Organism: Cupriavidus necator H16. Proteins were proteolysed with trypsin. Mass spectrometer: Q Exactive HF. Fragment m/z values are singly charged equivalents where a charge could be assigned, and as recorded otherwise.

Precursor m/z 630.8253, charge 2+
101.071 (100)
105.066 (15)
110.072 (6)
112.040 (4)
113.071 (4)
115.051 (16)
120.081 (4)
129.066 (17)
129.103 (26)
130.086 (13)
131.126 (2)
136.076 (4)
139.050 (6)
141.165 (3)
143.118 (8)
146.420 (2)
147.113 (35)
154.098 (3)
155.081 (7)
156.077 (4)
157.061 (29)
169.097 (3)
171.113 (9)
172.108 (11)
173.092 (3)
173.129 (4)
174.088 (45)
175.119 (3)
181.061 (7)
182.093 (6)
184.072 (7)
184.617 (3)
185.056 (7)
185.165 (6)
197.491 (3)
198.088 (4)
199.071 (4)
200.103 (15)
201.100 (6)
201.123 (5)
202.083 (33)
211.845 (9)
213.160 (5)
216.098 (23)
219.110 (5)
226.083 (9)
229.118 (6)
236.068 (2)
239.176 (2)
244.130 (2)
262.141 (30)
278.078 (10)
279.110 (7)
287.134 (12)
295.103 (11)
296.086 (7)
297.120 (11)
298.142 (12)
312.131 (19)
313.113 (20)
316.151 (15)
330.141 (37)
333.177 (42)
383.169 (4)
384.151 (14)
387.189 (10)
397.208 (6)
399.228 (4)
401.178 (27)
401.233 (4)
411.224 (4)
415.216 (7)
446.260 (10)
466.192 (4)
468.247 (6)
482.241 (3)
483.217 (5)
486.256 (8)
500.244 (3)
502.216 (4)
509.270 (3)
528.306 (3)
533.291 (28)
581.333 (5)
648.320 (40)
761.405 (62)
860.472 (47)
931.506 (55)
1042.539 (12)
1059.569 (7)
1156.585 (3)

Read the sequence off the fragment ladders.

For precursor m/z 630.8253 and charge 2+: neutral mass 1259.636 Da.

y series, reading in from the C-terminus, initial value water plus a proton (19.018):
y1 147.113: +128.095 = K
y2 262.141: +115.028 = D
y3 333.177: +71.036 = A
y4 446.260: +113.083 = L/I
y5 533.291: +87.031 = S
y6 648.320: +115.029 = D
y7 761.405: +113.085 = L/I
y8 860.472: +99.067 = V
y9 931.506: +71.034 = A
y10 1059.569: +128.063 = Q
Last y ion to whole peptide (MH+): 201.07 = a gap that fits N + S (order open)

The b ions, taken from the N-terminus, build up from a proton (1.007):
b2 202.083: +201.076 = a gap that fits N + S (order open)
b3 330.141: +128.058 = Q
b4 401.178: +71.037 = A
b5 500.244: +99.066 = V

Putting the steps together: (201.076 Da)QAVLDSLADK. This is not a full sequence. Each L may be isoleucine.

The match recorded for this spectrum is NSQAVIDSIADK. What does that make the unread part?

Gap 201.076 -> NS (201.075)
Peptide mass: 1259.636 Da (calculated).

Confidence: 0.99
Fragment annotation:
* 147.113 = y1 +K
* 262.141 = y2 +D
* 333.177 = y3 +A
* 446.260 = y4 +I
* 533.291 = y5 +S
* 648.320 = y6 +D
* 761.405 = y7 +I
* 860.472 = y8 +V
* 931.506 = y9 +A
* 1059.569 = y10 +Q
* 202.083 = b2 +NS
* 330.141 = b3 +Q
* 401.178 = b4 +A
* 500.244 = b5 +V
* 129.103 = y1-H2O
* 130.086 = y1-NH3
* 244.130 = y2-H2O
* 316.151 = y3-NH3
* 1042.539 = y10-NH3
* 184.072 = b2-H2O
* 185.056 = b2-NH3
* 312.131 = b3-H2O
* 313.113 = b3-NH3
* 383.169 = b4-H2O
* 384.151 = b4-NH3
* 482.241 = b5-H2O
* 483.217 = b5-NH3
* 174.088 = a2
* 143.118 = int(AV-CO)
* 171.113 = int(AV)
* 172.108 = int(QA-CO)
* 173.129 = int(SI-CO)
* 185.165 = int(VI-CO)
* 198.088 = int(SQ-H2O)
* 200.103 = int(QA)
* 201.123 = int(SI)
* 213.160 = int(VI)
* 216.098 = int(SQ)
* 229.118 = int(ID)
* 287.134 = int(SQA)
* 387.189 = int(DSIA)
* 415.216 = int(VIDS)
* 101.071 = Q immonium